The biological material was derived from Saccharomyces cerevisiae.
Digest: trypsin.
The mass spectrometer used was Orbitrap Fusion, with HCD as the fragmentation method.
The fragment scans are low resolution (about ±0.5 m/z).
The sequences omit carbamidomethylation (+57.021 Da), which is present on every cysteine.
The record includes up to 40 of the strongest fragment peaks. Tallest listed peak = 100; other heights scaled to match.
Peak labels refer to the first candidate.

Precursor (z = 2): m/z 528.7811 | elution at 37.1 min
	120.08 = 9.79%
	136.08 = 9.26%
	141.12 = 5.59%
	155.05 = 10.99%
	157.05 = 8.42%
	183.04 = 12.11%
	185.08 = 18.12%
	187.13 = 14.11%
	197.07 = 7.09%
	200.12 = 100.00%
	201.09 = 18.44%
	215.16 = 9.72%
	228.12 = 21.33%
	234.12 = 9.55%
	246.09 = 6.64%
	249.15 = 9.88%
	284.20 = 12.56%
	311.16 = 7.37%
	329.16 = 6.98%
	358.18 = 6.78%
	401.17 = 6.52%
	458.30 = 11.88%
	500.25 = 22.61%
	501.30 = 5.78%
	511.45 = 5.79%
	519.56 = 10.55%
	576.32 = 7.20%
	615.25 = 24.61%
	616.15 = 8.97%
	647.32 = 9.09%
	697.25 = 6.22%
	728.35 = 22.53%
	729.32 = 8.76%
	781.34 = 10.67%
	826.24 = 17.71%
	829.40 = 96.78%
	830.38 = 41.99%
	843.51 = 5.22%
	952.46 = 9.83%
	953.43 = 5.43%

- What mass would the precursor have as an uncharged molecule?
  It comes to 1055.548 Da, via (m/z − 1.00728) × 2.

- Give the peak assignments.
  185.08 y1, 401.17 y3, 500.25 y4, 615.25 y5, 728.35 y6, 829.40 y7, 228.12 b2, 329.16 b3, 311.16 b3-H2O, 200.12 a2, 519.56 parent-H2O²⁺, 501.30 y4 iso1, 616.15 y5 iso1, 729.32 y6 iso1, 830.38 y7 iso1

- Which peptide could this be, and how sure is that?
  NITLDVSER[Label:13C(6)15N(4)]
P(correct): 0.99

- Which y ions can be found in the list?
  y1, y3, y4, y5, y6 and y7.